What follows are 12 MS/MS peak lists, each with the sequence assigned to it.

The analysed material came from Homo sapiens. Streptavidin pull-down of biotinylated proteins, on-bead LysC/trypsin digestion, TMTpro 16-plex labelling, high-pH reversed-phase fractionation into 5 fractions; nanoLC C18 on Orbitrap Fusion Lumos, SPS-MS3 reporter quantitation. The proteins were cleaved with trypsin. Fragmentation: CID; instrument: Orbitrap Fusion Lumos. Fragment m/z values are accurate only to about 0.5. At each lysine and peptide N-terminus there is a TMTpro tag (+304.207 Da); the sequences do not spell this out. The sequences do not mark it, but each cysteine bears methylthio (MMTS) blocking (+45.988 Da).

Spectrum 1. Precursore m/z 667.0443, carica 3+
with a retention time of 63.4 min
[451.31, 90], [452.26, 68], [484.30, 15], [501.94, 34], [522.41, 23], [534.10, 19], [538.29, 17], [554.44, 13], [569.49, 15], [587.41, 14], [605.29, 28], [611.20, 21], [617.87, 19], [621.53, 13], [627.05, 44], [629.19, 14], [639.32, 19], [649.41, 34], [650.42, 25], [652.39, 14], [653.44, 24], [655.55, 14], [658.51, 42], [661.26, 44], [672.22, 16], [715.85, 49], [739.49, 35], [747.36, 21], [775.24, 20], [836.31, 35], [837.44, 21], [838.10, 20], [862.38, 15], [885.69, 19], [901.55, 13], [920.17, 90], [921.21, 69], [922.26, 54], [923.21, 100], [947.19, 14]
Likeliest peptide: TKEVADCFK - 98%
Precursor error: +0.5 ppm
Backbone bonds with an ion: 5 of 8
Species: Homo sapiens
Annotated peaks:
[451.31, 90] "y1", [452.26, 68] "unassigned", [484.30, 15] "b3^2", [501.94, 34] "unassigned", [522.41, 23] "unassigned", [534.10, 19] "b4^2", [538.29, 17] "unassigned", [554.44, 13] "unassigned", [569.49, 15] "b5^2", [587.41, 14] "unassigned", [605.29, 28] "unassigned", [611.20, 21] "unassigned", [617.87, 19] "b6-H2O^2", [621.53, 13] "unassigned", [627.05, 44] "b6^2", [629.19, 14] "unassigned", [639.32, 19] "unassigned", [649.41, 34] "unassigned", [650.42, 25] "unassigned", [652.39, 14] "unassigned", [653.44, 24] "unassigned", [655.55, 14] "unassigned", [658.51, 42] "unassigned", [661.26, 44] "parent-H2O^3", [672.22, 16] "unassigned", [715.85, 49] "unassigned", [739.49, 35] "unassigned", [747.36, 21] "y3", [775.24, 20] "b8^2", [836.31, 35] "unassigned", [837.44, 21] "unassigned", [838.10, 20] "unassigned", [862.38, 15] "y4", [885.69, 19] "unassigned", [901.55, 13] "unassigned", [920.17, 90] "unassigned", [921.21, 69] "unassigned", [922.26, 54] "unassigned", [923.21, 100] "unassigned", [947.19, 14] "unassigned"

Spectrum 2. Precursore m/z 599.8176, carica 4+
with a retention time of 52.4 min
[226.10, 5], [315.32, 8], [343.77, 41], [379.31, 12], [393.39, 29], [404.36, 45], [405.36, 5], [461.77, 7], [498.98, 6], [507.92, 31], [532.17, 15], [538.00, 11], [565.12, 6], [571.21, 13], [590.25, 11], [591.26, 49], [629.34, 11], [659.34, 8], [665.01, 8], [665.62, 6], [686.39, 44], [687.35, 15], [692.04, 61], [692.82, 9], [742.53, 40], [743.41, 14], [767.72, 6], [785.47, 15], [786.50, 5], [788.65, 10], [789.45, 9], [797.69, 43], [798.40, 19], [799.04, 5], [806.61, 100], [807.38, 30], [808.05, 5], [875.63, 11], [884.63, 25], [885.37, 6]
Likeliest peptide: VPQGVQTPFMTHQEHSIR - 90%
Precursor error: +0.9 ppm
Backbone bonds with an ion: 6 of 17
Species: Homo sapiens
Annotated peaks:
[226.10, 5] "unassigned", [315.32, 8] "b3^2", [343.77, 41] "b4^2", [379.31, 12] "unassigned", [393.39, 29] "b5^2", [404.36, 45] "b1", [405.36, 5] "b1 isotope", [461.77, 7] "y11^3", [498.98, 6] "unassigned", [507.92, 31] "b7^2", [532.17, 15] "unassigned", [538.00, 11] "y13^3", [565.12, 6] "unassigned", [571.21, 13] "y14^3", [590.25, 11] "y15^3", [591.26, 49] "unassigned", [629.34, 11] "b3", [659.34, 8] "unassigned", [665.01, 8] "y17^3", [665.62, 6] "unassigned", [686.39, 44] "b4", [687.35, 15] "b4 isotope", [692.04, 61] "y11^2", [692.82, 9] "unassigned", [742.53, 40] "y12^2", [743.41, 14] "unassigned", [767.72, 6] "unassigned", [785.47, 15] "b5", [786.50, 5] "b5 isotope", [788.65, 10] "unassigned", [789.45, 9] "unassigned", [797.69, 43] "unassigned", [798.40, 19] "unassigned", [799.04, 5] "unassigned", [806.61, 100] "y13^2", [807.38, 30] "unassigned", [808.05, 5] "unassigned", [875.63, 11] "y15-H2O^2", [884.63, 25] "y15^2", [885.37, 6] "unassigned"

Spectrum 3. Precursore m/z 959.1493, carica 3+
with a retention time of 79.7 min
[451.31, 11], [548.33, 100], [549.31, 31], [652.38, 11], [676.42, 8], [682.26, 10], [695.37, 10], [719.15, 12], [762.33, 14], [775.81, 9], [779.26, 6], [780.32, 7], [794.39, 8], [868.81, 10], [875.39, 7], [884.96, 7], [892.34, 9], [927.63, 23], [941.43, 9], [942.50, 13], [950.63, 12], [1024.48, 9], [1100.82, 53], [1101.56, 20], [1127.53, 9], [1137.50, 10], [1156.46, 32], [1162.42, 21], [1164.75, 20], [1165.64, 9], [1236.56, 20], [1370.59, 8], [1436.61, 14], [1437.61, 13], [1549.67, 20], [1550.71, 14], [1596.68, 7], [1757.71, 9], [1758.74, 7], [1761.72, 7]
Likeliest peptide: FAEPDSEENIIFEENMQPK - 90%
Precursor error: +0.6 ppm
Backbone bonds with an ion: 6 of 18
Species: Homo sapiens
Annotated peaks:
[451.31, 11] "y1", [548.33, 100] "y2", [549.31, 31] "y2 isotope", [652.38, 11] "b3", [676.42, 8] "y3", [682.26, 10] "unassigned", [695.37, 10] "unassigned", [719.15, 12] "b10^2", [762.33, 14] "unassigned", [775.81, 9] "b11^2", [779.26, 6] "unassigned", [780.32, 7] "unassigned", [794.39, 8] "unassigned", [868.81, 10] "unassigned", [875.39, 7] "unassigned", [884.96, 7] "unassigned", [892.34, 9] "unassigned", [927.63, 23] "unassigned", [941.43, 9] "unassigned", [942.50, 13] "unassigned", [950.63, 12] "unassigned", [1024.48, 9] "unassigned", [1100.82, 53] "b16^2", [1101.56, 20] "unassigned", [1127.53, 9] "unassigned", [1137.50, 10] "unassigned", [1156.46, 32] "unassigned", [1162.42, 21] "unassigned", [1164.75, 20] "b17^2", [1165.64, 9] "unassigned", [1236.56, 20] "unassigned", [1370.59, 8] "unassigned", [1436.61, 14] "b10", [1437.61, 13] "b10 isotope", [1549.67, 20] "b11", [1550.71, 14] "b11 isotope", [1596.68, 7] "unassigned", [1757.71, 9] "unassigned", [1758.74, 7] "unassigned", [1761.72, 7] "unassigned"

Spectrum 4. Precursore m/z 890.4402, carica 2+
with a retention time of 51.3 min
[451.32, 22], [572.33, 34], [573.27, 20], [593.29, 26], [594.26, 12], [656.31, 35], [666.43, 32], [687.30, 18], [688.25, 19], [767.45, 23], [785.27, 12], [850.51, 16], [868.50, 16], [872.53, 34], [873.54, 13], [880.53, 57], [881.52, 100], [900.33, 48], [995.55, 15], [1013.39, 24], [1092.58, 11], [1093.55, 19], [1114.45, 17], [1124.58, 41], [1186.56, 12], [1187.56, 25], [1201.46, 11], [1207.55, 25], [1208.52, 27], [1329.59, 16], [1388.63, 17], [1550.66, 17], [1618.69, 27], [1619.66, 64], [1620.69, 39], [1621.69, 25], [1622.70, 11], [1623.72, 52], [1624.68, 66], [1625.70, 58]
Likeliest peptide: SCDEDLTSQK - 99%
Precursor error: -1.0 ppm
Backbone bonds with an ion: 8 of 9
Species: Homo sapiens
Annotated peaks:
[451.32, 22] "y1", [572.33, 34] "unassigned", [573.27, 20] "unassigned", [593.29, 26] "unassigned", [594.26, 12] "unassigned", [656.31, 35] "b3", [666.43, 32] "y3", [687.30, 18] "unassigned", [688.25, 19] "unassigned", [767.45, 23] "y4", [785.27, 12] "b4", [850.51, 16] "unassigned", [868.50, 16] "unassigned", [872.53, 34] "unassigned", [873.54, 13] "unassigned", [880.53, 57] "y5", [881.52, 100] "parent-H2O^2", [900.33, 48] "b5", [995.55, 15] "y6", [1013.39, 24] "b6", [1092.58, 11] "unassigned", [1093.55, 19] "unassigned", [1114.45, 17] "b7", [1124.58, 41] "y7", [1186.56, 12] "unassigned", [1187.56, 25] "unassigned", [1201.46, 11] "b8", [1207.55, 25] "unassigned", [1208.52, 27] "unassigned", [1329.59, 16] "b9", [1388.63, 17] "y9", [1550.66, 17] "unassigned", [1618.69, 27] "unassigned", [1619.66, 64] "unassigned", [1620.69, 39] "unassigned", [1621.69, 25] "unassigned", [1622.70, 11] "unassigned", [1623.72, 52] "unassigned", [1624.68, 66] "unassigned", [1625.70, 58] "unassigned"

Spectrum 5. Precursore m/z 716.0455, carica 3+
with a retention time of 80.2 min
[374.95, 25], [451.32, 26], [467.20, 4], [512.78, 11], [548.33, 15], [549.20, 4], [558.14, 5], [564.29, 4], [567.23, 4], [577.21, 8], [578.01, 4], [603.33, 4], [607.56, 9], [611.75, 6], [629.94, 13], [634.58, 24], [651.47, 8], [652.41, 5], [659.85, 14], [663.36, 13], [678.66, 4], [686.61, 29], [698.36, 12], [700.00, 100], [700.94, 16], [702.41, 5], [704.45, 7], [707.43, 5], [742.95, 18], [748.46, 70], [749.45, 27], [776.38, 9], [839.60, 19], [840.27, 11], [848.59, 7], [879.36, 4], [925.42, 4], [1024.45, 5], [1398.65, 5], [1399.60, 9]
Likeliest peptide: ACLDTAVENMPSLK - 99%
Precursor error: +0.8 ppm
Backbone bonds with an ion: 8 of 13
Species: Homo sapiens
Annotated peaks:
[374.95, 25] "y4^2", [451.32, 26] "y1", [467.20, 4] "unassigned", [512.78, 11] "b7^2", [548.33, 15] "unassigned", [549.20, 4] "unassigned", [558.14, 5] "unassigned", [564.29, 4] "y2", [567.23, 4] "unassigned", [577.21, 8] "b8^2", [578.01, 4] "unassigned", [603.33, 4] "unassigned", [607.56, 9] "unassigned", [611.75, 6] "y8^2", [629.94, 13] "unassigned", [634.58, 24] "b9^2", [651.47, 8] "y3", [652.41, 5] "unassigned", [659.85, 14] "unassigned", [663.36, 13] "unassigned", [678.66, 4] "unassigned", [686.61, 29] "unassigned", [698.36, 12] "unassigned", [700.00, 100] "b10^2", [700.94, 16] "unassigned", [702.41, 5] "unassigned", [704.45, 7] "unassigned", [707.43, 5] "unassigned", [742.95, 18] "unassigned", [748.46, 70] "y4", [749.45, 27] "y4 isotope", [776.38, 9] "unassigned", [839.60, 19] "b13-H2O^2", [840.27, 11] "unassigned", [848.59, 7] "b13^2", [879.36, 4] "y5", [925.42, 4] "b6", [1024.45, 5] "b7", [1398.65, 5] "b10", [1399.60, 9] "unassigned"

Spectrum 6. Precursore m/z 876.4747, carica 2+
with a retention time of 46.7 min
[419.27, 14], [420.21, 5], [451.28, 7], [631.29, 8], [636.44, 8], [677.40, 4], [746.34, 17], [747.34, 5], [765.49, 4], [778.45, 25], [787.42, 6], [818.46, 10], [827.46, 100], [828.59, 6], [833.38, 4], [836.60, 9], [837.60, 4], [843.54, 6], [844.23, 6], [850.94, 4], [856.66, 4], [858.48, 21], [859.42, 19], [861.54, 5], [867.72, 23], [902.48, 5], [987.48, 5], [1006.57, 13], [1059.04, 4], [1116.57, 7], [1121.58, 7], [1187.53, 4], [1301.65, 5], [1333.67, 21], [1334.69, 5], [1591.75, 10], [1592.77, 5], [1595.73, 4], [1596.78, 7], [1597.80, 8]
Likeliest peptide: NPDDLQEANK - 99%
Precursor error: +0.1 ppm
Backbone bonds with an ion: 7 of 9
Species: Homo sapiens
Annotated peaks:
[419.27, 14] "b1", [420.21, 5] "b1 isotope", [451.28, 7] "y1", [631.29, 8] "b3", [636.44, 8] "y3", [677.40, 4] "unassigned", [746.34, 17] "b4", [747.34, 5] "unassigned", [765.49, 4] "y4", [778.45, 25] "unassigned", [787.42, 6] "unassigned", [818.46, 10] "unassigned", [827.46, 100] "unassigned", [828.59, 6] "unassigned", [833.38, 4] "unassigned", [836.60, 9] "unassigned", [837.60, 4] "unassigned", [843.54, 6] "unassigned", [844.23, 6] "unassigned", [850.94, 4] "unassigned", [856.66, 4] "unassigned", [858.48, 21] "unassigned", [859.42, 19] "unassigned", [861.54, 5] "unassigned", [867.72, 23] "parent-H2O^2", [902.48, 5] "unassigned", [987.48, 5] "b6", [1006.57, 13] "y6", [1059.04, 4] "unassigned", [1116.57, 7] "b7", [1121.58, 7] "y7", [1187.53, 4] "b8", [1301.65, 5] "b9", [1333.67, 21] "y9", [1334.69, 5] "y9 isotope", [1591.75, 10] "unassigned", [1592.77, 5] "unassigned", [1595.73, 4] "unassigned", [1596.78, 7] "unassigned", [1597.80, 8] "unassigned"

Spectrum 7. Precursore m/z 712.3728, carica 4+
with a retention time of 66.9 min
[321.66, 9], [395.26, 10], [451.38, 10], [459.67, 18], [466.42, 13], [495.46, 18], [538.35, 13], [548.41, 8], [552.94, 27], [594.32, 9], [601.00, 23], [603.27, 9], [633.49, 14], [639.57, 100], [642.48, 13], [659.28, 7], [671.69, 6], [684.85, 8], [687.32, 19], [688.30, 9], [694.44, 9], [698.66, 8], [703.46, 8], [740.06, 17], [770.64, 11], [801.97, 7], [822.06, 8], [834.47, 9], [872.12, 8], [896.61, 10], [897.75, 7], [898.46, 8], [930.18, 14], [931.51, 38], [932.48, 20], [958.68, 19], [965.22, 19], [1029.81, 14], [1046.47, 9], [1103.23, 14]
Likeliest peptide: TVHFEADTYKDPFCSK - 99%
Precursor error: +0.7 ppm
Backbone bonds with an ion: 13 of 15
Species: Homo sapiens
Annotated peaks:
[321.66, 9] "b3^2", [395.26, 10] "b4^2", [451.38, 10] "y1", [459.67, 18] "unassigned", [466.42, 13] "y5^2", [495.46, 18] "b6^2", [538.35, 13] "y2", [548.41, 8] "unassigned", [552.94, 27] "b7^2", [594.32, 9] "b8-H2O^2", [601.00, 23] "unassigned", [603.27, 9] "b8^2", [633.49, 14] "unassigned", [639.57, 100] "b11^3", [642.48, 13] "b3", [659.28, 7] "unassigned", [671.69, 6] "b12^3", [684.85, 8] "b9^2", [687.32, 19] "y3", [688.30, 9] "y3 isotope", [694.44, 9] "unassigned", [698.66, 8] "unassigned", [703.46, 8] "unassigned", [740.06, 17] "y7^2", [770.64, 11] "b14^3", [801.97, 7] "unassigned", [822.06, 8] "unassigned", [834.47, 9] "y4", [872.12, 8] "y9^2", [896.61, 10] "unassigned", [897.75, 7] "unassigned", [898.46, 8] "unassigned", [930.18, 14] "unassigned", [931.51, 38] "y5", [932.48, 20] "y5 isotope", [958.68, 19] "b11^2", [965.22, 19] "y11^2", [1029.81, 14] "y12^2", [1046.47, 9] "y6", [1103.23, 14] "y13^2"

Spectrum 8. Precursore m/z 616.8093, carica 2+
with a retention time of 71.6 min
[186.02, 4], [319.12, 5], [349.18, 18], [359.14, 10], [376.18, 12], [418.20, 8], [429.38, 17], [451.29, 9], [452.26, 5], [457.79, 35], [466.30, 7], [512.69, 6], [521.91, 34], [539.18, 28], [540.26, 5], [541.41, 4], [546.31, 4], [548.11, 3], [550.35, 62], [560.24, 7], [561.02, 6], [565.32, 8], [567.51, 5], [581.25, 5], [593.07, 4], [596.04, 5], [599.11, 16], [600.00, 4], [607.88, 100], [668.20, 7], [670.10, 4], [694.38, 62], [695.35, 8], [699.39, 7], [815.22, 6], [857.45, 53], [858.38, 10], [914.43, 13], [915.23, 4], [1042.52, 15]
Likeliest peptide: LFEYGQGD - 99%
Precursor error: -0.4 ppm
Backbone bonds with an ion: 6 of 7
Species: Homo sapiens
Annotated peaks:
[186.02, 4] "unassigned", [319.12, 5] "y3", [349.18, 18] "unassigned", [359.14, 10] "y4-NH3", [376.18, 12] "y4", [418.20, 8] "b1", [429.38, 17] "unassigned", [451.29, 9] "unassigned", [452.26, 5] "unassigned", [457.79, 35] "unassigned", [466.30, 7] "unassigned", [512.69, 6] "unassigned", [521.91, 34] "unassigned", [539.18, 28] "y5", [540.26, 5] "y5 isotope", [541.41, 4] "unassigned", [546.31, 4] "unassigned", [548.11, 3] "unassigned", [550.35, 62] "unassigned", [560.24, 7] "unassigned", [561.02, 6] "unassigned", [565.32, 8] "b2", [567.51, 5] "unassigned", [581.25, 5] "unassigned", [593.07, 4] "unassigned", [596.04, 5] "unassigned", [599.11, 16] "unassigned", [600.00, 4] "unassigned", [607.88, 100] "parent-H2O^2", [668.20, 7] "y6", [670.10, 4] "unassigned", [694.38, 62] "b3", [695.35, 8] "b3 isotope", [699.39, 7] "unassigned", [815.22, 6] "y7", [857.45, 53] "b4", [858.38, 10] "b4 isotope", [914.43, 13] "b5", [915.23, 4] "unassigned", [1042.52, 15] "b6"

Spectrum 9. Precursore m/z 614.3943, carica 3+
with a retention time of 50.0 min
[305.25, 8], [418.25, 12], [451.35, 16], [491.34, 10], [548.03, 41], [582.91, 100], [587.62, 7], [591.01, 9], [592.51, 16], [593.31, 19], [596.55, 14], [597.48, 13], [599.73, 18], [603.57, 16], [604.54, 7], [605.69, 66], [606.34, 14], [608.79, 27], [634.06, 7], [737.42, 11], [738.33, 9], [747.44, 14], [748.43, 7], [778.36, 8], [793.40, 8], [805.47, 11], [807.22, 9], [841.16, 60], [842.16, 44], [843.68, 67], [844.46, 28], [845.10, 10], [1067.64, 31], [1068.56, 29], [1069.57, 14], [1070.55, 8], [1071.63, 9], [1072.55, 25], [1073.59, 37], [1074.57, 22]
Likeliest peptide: TEVIPNKK - 90%
Precursor error: +0.4 ppm
Backbone bonds with an ion: 2 of 7
Species: Homo sapiens
Annotated peaks:
[305.25, 8] "unassigned", [418.25, 12] "unassigned", [451.35, 16] "y1", [491.34, 10] "unassigned", [548.03, 41] "y4^2", [582.91, 100] "unassigned", [587.62, 7] "unassigned", [591.01, 9] "unassigned", [592.51, 16] "unassigned", [593.31, 19] "unassigned", [596.55, 14] "unassigned", [597.48, 13] "unassigned", [599.73, 18] "unassigned", [603.57, 16] "unassigned", [604.54, 7] "unassigned", [605.69, 66] "unassigned", [606.34, 14] "a3", [608.79, 27] "unassigned", [634.06, 7] "unassigned", [737.42, 11] "unassigned", [738.33, 9] "unassigned", [747.44, 14] "b4", [748.43, 7] "b4 isotope", [778.36, 8] "unassigned", [793.40, 8] "unassigned", [805.47, 11] "unassigned", [807.22, 9] "unassigned", [841.16, 60] "unassigned", [842.16, 44] "unassigned", [843.68, 67] "unassigned", [844.46, 28] "unassigned", [845.10, 10] "unassigned", [1067.64, 31] "unassigned", [1068.56, 29] "unassigned", [1069.57, 14] "unassigned", [1070.55, 8] "unassigned", [1071.63, 9] "unassigned", [1072.55, 25] "unassigned", [1073.59, 37] "unassigned", [1074.57, 22] "unassigned"

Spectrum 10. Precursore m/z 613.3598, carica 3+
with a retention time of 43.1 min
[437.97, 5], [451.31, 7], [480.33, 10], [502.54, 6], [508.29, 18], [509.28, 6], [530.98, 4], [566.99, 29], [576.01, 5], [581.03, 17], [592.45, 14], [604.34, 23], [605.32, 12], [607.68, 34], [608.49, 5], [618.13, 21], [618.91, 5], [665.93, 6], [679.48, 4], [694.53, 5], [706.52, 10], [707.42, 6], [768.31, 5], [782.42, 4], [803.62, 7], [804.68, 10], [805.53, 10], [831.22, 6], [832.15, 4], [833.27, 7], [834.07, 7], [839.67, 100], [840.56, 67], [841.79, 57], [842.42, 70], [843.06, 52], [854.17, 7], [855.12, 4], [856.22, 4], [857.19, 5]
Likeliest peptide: GLENREEVVGK - 99%
Precursor error: +1.1 ppm
Backbone bonds with an ion: 4 of 10
Species: Homo sapiens
Annotated peaks:
[437.97, 5] "unassigned", [451.31, 7] "y1", [480.33, 10] "unassigned", [502.54, 6] "unassigned", [508.29, 18] "y2", [509.28, 6] "y2 isotope", [530.98, 4] "unassigned", [566.99, 29] "b7^2", [576.01, 5] "unassigned", [581.03, 17] "unassigned", [592.45, 14] "unassigned", [604.34, 23] "b3", [605.32, 12] "b3 isotope", [607.68, 34] "parent-H2O^3", [608.49, 5] "unassigned", [618.13, 21] "y8^2", [618.91, 5] "unassigned", [665.93, 6] "b9^2", [679.48, 4] "unassigned", [694.53, 5] "b10^2", [706.52, 10] "y4", [707.42, 6] "y4 isotope", [768.31, 5] "unassigned", [782.42, 4] "unassigned", [803.62, 7] "unassigned", [804.68, 10] "unassigned", [805.53, 10] "unassigned", [831.22, 6] "unassigned", [832.15, 4] "unassigned", [833.27, 7] "unassigned", [834.07, 7] "unassigned", [839.67, 100] "unassigned", [840.56, 67] "unassigned", [841.79, 57] "unassigned", [842.42, 70] "unassigned", [843.06, 52] "unassigned", [854.17, 7] "unassigned", [855.12, 4] "unassigned", [856.22, 4] "unassigned", [857.19, 5] "unassigned"

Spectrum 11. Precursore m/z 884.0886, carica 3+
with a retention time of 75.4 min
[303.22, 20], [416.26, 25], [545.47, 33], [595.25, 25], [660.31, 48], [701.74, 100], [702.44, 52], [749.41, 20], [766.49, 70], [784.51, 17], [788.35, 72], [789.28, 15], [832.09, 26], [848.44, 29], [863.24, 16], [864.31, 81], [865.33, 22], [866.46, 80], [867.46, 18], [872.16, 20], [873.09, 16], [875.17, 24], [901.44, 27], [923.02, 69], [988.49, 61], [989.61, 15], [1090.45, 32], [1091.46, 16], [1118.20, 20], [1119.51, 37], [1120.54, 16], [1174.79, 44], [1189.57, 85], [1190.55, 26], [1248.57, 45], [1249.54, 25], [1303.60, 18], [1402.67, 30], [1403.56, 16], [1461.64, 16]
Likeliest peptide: GEEEDPEVNVEMSLQDEIQR - 99%
Precursor error: +1.5 ppm
Backbone bonds with an ion: 14 of 19
Species: Homo sapiens
Annotated peaks:
[303.22, 20] "y2", [416.26, 25] "y3", [545.47, 33] "y4", [595.25, 25] "b8^2", [660.31, 48] "y5", [701.74, 100] "b10^2", [702.44, 52] "unassigned", [749.41, 20] "b4", [766.49, 70] "b11^2", [784.51, 17] "unassigned", [788.35, 72] "y6", [789.28, 15] "y6 isotope", [832.09, 26] "b12^2", [848.44, 29] "unassigned", [863.24, 16] "unassigned", [864.31, 81] "b5", [865.33, 22] "b5 isotope", [866.46, 80] "b13-H2O^2", [867.46, 18] "unassigned", [872.16, 20] "unassigned", [873.09, 16] "unassigned", [875.17, 24] "unassigned", [901.44, 27] "y7", [923.02, 69] "b14-H2O^2", [988.49, 61] "y8", [989.61, 15] "y8 isotope", [1090.45, 32] "b7", [1091.46, 16] "b7 isotope", [1118.20, 20] "b17^2", [1119.51, 37] "y9", [1120.54, 16] "y9 isotope", [1174.79, 44] "b18^2", [1189.57, 85] "b8", [1190.55, 26] "b8 isotope", [1248.57, 45] "y10", [1249.54, 25] "y10 isotope", [1303.60, 18] "b9", [1402.67, 30] "b10", [1403.56, 16] "b10 isotope", [1461.64, 16] "y12"

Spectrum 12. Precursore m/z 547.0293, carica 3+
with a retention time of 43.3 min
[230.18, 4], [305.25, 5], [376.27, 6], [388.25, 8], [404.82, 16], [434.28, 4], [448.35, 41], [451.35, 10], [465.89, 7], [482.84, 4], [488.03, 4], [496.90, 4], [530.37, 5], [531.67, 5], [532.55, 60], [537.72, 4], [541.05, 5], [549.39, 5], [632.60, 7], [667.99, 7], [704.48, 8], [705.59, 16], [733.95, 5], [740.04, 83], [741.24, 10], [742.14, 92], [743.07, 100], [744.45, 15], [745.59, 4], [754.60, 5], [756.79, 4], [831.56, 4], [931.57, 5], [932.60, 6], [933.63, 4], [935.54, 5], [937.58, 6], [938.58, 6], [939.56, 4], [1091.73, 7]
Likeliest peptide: AKSPVPK - 99%
Precursor error: +0.6 ppm
Backbone bonds with an ion: 6 of 6
Species: Homo sapiens
Annotated peaks:
[230.18, 4] "unassigned", [305.25, 5] "unassigned", [376.27, 6] "b1", [388.25, 8] "unassigned", [404.82, 16] "b2^2", [434.28, 4] "y1-NH3", [448.35, 41] "b3^2", [451.35, 10] "y1", [465.89, 7] "unassigned", [482.84, 4] "unassigned", [488.03, 4] "unassigned", [496.90, 4] "b4^2", [530.37, 5] "y2-H2O", [531.67, 5] "unassigned", [532.55, 60] "unassigned", [537.72, 4] "unassigned", [541.05, 5] "unassigned", [549.39, 5] "unassigned", [632.60, 7] "y6^2", [667.99, 7] "unassigned", [704.48, 8] "unassigned", [705.59, 16] "unassigned", [733.95, 5] "unassigned", [740.04, 83] "unassigned", [741.24, 10] "unassigned", [742.14, 92] "unassigned", [743.07, 100] "unassigned", [744.45, 15] "y4", [745.59, 4] "y4 isotope", [754.60, 5] "unassigned", [756.79, 4] "unassigned", [831.56, 4] "y5", [931.57, 5] "unassigned", [932.60, 6] "unassigned", [933.63, 4] "unassigned", [935.54, 5] "unassigned", [937.58, 6] "unassigned", [938.58, 6] "unassigned", [939.56, 4] "unassigned", [1091.73, 7] "b5"